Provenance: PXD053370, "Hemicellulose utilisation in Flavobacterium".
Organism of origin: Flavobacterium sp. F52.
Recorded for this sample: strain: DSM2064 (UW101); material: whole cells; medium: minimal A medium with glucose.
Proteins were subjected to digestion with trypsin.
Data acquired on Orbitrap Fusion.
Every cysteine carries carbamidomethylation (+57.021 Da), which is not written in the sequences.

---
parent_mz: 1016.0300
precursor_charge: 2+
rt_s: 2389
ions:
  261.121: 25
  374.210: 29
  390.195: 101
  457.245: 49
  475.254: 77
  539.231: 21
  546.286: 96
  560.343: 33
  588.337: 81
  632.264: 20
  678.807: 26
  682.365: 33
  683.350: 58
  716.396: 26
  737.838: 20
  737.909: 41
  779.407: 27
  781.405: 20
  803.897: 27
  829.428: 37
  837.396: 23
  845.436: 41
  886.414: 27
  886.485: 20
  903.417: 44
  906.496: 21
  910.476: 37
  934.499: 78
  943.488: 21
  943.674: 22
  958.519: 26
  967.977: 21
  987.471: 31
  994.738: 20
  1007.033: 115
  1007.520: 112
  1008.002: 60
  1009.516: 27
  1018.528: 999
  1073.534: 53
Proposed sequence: YPITIQELYNIHGVGEGK
Confidence in the match: 0.50
Could also be: YPITLQELYNIHGVGEGK - 0.50
These differ only by I and L, which have the same mass.
Measured neutral mass: 2030.045 Da
Assigned peaks under the best match: 390.195: y4 | 546.286: y6 | 683.350: y7 | 910.476: y9 | 1073.534: y10 | 829.428: y15++ | 934.499: y17++ | 261.121: b2 | 374.210: b3 | 475.254: b4 | 588.337: b5 | 716.396: b6 | 845.436: b7 | 958.519: b8 | 779.407: y8-NH3 | 457.245: b4-H2O | 560.343: a5 | 1007.033: precursor-H2O++ | 1007.520: precursor-NH3++